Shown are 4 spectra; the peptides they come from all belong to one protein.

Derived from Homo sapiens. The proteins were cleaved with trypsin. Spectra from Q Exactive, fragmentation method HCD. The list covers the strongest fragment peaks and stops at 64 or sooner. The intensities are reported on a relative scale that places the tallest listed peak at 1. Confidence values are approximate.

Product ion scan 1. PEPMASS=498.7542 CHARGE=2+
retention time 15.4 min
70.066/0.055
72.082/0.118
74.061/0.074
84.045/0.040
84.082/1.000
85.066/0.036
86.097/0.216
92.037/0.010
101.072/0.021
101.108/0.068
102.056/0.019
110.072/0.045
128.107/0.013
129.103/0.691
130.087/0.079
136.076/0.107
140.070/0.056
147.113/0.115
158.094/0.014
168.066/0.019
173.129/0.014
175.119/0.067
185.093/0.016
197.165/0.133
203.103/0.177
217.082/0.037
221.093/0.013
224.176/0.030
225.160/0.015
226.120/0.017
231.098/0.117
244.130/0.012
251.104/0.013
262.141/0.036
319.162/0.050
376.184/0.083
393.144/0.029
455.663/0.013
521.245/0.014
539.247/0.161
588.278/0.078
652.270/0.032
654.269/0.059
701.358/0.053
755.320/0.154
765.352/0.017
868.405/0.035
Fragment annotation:
* 74.061 = imm. T
* 84.082 = imm. K-NH3
* 86.097 = imm. L/I
* 101.108 = a1
* 129.103 = y1-H2O
* 130.087 = y1-NH3
* 136.076 = imm. Y
* 147.113 = y1
* 224.176 = b2-H2O
* 225.160 = b2-NH3
* 244.130 = y2-H2O
* 262.141 = y2
* 319.162 = y3
* 376.184 = y4
* 393.144 = int(DYGG)
* 539.247 = y5
* 654.269 = y6
* 755.320 = y7
* 868.405 = y8
Peptide call: KITDYGGDK
ID confidence: 99%

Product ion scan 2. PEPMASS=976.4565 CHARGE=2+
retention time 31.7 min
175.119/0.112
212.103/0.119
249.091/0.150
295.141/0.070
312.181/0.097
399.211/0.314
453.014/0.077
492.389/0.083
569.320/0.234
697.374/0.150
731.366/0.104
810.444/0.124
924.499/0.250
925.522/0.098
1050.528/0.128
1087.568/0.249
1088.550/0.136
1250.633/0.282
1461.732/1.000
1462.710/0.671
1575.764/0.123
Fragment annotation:
* 175.119 = y1
* 212.103 = int(NP)
* 249.091 = b2
* 312.181 = y2
* 399.211 = y3
* 569.320 = y5
* 697.374 = y6
* 731.366 = y12²⁺
* 924.499 = y8
* 1087.568 = y9
* 1250.633 = y10
* 1461.732 = y12
* 1575.764 = y13
Peptide call: M[Oxidation]TQNPNYYNLQGISHR
ID confidence: 99%

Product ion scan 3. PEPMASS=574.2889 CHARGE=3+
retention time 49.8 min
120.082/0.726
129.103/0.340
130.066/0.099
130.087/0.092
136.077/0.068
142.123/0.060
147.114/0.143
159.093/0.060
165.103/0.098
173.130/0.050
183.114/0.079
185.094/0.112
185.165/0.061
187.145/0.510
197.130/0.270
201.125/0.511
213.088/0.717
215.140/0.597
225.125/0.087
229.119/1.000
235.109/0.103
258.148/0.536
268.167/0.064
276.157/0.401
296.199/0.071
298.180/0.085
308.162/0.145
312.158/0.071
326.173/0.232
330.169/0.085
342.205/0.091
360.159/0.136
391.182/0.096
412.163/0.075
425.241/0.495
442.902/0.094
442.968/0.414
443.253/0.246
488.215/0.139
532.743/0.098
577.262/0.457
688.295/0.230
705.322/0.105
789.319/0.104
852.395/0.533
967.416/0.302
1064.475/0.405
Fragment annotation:
* 120.082 = imm. F
* 129.103 = y1-H2O
* 130.066 = y2-NH3²⁺
* 130.087 = y1-NH3
* 147.114 = y1
* 159.093 = imm. W
* 185.094 = int(PD-CO)
* 187.145 = int(LT-CO)
* 197.130 = int(LT-H2O)
* 201.125 = a2
* 213.088 = int(PD)
* 215.140 = int(LT)
* 229.119 = b2
* 258.148 = y2-H2O
* 276.157 = y2
* 342.205 = b3
* 360.159 = int(PDF)
* 391.182 = y3
* 425.241 = b4-H2O
* 443.253 = b4
* 488.215 = int(PDFQ)
* 532.743 = y8²⁺
* 577.262 = y4
* 688.295 = y5-NH3
* 705.322 = y5
* 789.319 = int(PDFQWD)
* 852.395 = y6
* 967.416 = y7
* 1064.475 = y8
Peptide call: VELTITPDFQWDEK
ID confidence: 99%

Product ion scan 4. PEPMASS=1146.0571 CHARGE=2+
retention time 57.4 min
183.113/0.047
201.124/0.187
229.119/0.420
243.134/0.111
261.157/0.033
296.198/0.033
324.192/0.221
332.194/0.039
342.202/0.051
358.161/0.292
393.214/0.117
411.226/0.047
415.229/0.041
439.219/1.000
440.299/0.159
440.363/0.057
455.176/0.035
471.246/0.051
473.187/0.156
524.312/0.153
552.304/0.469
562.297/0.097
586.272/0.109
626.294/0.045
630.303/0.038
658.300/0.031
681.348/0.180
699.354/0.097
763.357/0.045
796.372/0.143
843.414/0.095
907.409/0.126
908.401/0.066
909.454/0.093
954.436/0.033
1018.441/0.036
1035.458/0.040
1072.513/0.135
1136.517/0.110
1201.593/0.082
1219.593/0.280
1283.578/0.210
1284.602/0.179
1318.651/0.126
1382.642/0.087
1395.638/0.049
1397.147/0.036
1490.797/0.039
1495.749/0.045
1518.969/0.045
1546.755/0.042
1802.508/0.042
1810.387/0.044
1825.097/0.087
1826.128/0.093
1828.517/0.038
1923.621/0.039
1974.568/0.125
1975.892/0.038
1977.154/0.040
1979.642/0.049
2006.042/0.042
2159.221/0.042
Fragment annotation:
* 183.113 = a2
* 201.124 = int(LD-CO)
* 229.119 = int(LD)
* 243.134 = int(LE)
* 261.157 = y2
* 296.198 = a3
* 324.192 = b3
* 332.194 = y3
* 342.202 = int(LDL)
* 358.161 = int(DLE)
* 411.226 = a4
* 415.229 = y4-CH4SO
* 439.219 = b4
* 471.246 = int(LDLE)
* 473.187 = int(DLED)
* 524.312 = a5
* 552.304 = b5
* 562.297 = y5-CH4SO
* 626.294 = y5
* 681.348 = b6
* 699.354 = y6-CH4SO
* 763.357 = y6
* 796.372 = b7
* 843.414 = y8-CH4SO
* 907.409 = y8
* 909.454 = b8
* 1018.441 = y9-NH3
* 1035.458 = y9
* 1072.513 = y10-CH4SO
* 1136.517 = y10
* 1219.593 = y11-CH4SO
* 1283.578 = y11
* 1318.651 = y12-CH4SO
* 1382.642 = y12
* 1495.749 = y13
Peptide call: [Gln->pyro-Glu]-QVLDLEDLVFTQGSHFM[Oxidation]ANK
ID confidence: 99%

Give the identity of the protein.
U5 small nuclear ribonucleoprotein 200 kDa helicase (SNRNP200, O75643).